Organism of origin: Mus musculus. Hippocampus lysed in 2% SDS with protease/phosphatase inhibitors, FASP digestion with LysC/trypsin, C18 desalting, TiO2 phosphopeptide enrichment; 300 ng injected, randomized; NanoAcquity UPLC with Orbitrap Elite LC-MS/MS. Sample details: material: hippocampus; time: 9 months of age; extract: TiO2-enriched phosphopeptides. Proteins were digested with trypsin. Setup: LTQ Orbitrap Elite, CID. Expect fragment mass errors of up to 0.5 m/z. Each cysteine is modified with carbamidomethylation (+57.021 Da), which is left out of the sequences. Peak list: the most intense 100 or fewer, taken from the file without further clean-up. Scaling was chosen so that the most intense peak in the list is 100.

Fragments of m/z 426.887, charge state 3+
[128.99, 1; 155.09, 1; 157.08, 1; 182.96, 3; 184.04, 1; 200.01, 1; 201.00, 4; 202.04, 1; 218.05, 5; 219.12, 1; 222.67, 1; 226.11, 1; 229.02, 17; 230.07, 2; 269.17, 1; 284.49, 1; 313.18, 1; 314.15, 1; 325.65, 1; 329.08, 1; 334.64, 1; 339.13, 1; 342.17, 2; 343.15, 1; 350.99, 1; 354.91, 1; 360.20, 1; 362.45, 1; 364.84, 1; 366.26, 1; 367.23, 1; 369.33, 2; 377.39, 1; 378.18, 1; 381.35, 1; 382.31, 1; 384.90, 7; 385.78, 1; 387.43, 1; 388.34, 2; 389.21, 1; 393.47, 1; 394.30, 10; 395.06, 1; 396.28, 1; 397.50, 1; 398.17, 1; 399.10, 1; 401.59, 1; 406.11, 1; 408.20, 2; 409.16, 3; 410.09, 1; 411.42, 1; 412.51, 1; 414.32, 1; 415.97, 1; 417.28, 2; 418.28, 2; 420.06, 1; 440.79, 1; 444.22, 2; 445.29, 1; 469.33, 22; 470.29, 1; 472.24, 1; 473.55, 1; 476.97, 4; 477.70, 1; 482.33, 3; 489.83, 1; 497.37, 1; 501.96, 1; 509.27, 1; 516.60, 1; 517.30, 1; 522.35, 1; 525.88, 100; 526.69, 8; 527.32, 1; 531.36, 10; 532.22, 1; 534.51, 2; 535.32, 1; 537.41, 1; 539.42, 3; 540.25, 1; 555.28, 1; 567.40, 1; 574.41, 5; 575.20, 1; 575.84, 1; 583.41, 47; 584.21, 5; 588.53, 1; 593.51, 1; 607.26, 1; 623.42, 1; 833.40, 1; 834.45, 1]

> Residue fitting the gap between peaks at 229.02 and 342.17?
The distance between the peaks is 113.15, which fits the residue mass of leucine or isoleucine (L/I), 113.08.

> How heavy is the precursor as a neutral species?
1277.639 Da = 3 × (m/z − 1.00728).

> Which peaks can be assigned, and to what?
218.05  y2+
229.02  b2+
342.17  b3+
369.33  b7-H3PO4++
394.30  prec-H3PO4+++
409.16  b7-H2O++
469.33  y8++
476.97  y9-H3PO4++
482.33  b9-H3PO4++
525.88  y9++
531.36  b9++
574.41  y10-H2O++
583.41  y10++

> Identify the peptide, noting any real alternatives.
1. IDIGRLS[+79.9663]PEAK, very strong

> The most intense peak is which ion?
m/z 525.88: y9++, the last 9 residues (IGRLSPEAK), charge 2+.

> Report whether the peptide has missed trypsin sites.
The count is 1, after R5.

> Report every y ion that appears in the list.
y2, y8, y9 and y10.

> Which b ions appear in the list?
b2, b3 and b9.